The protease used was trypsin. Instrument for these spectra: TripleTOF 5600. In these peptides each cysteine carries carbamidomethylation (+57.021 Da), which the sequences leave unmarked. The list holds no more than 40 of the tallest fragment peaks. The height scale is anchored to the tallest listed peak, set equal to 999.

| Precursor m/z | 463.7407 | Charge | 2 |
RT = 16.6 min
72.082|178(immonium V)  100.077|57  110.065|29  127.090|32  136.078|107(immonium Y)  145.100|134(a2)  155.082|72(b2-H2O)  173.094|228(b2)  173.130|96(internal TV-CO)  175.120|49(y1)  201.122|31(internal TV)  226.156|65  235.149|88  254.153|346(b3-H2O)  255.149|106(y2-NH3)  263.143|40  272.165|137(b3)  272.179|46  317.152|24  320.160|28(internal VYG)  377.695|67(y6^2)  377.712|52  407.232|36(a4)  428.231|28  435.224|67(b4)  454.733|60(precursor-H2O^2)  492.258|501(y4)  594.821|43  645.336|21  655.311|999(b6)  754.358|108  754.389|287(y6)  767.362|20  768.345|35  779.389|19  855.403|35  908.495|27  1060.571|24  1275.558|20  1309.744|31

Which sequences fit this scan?
ATVYGYPR [99%]

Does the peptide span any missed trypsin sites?
Zero missed sites.

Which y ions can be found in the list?
y1, y4 and y6.

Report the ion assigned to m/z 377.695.
The signal at m/z 377.695 corresponds to y6^2, namely the last 6 residues (VYGYPR), charge 2+.